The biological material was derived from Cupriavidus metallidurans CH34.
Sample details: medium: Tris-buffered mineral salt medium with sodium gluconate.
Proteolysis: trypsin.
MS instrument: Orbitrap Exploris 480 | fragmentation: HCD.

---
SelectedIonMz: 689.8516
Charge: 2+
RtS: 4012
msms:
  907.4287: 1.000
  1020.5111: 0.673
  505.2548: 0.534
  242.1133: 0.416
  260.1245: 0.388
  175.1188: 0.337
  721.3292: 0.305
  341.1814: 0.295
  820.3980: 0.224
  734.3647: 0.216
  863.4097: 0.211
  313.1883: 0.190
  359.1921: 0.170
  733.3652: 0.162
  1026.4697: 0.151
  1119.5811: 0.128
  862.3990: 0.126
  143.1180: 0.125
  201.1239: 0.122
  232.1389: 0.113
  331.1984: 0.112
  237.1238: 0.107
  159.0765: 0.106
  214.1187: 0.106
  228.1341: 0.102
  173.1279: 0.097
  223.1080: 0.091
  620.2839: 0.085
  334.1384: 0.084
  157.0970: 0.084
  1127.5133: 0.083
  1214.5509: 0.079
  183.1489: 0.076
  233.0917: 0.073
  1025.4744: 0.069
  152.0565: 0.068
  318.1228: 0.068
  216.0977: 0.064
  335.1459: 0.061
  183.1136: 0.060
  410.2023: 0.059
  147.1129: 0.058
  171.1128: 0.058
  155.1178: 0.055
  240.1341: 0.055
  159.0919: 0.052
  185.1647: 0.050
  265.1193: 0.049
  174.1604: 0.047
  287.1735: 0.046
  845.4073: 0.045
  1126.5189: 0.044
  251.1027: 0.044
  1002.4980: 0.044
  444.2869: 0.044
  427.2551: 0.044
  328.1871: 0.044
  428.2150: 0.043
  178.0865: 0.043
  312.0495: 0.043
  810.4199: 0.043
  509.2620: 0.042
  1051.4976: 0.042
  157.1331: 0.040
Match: TGTVISVTDGIC(cam)R - 99%
Molecular formula: C56H99N17O21S
Backbone bonds with an ion: 10 of 12
Precursor neutral mass: 1377.689 Da
Residues whose order the peaks leave open: T1-G2, G10-I11
Explained peaks:
int GI-CO: 143.1180
b(2): 159.0765
int GI: 171.1128
int TV-CO: 173.1279
y(1): 175.1188
int TV-H2O: 183.1136
int TV: 201.1239
b(3)-H2O: 242.1133
b(3): 260.1245
y(2)-NH3: 318.1228
a(4): 331.1984
y(2): 335.1459
b(4)-H2O: 341.1814
b(4): 359.1921
y(4): 505.2548
y(5): 620.2839
y(6): 721.3292
y(7): 820.3980
y(8): 907.4287
y(9)-H2O: 1002.4980
y(9): 1020.5111
y(10): 1119.5811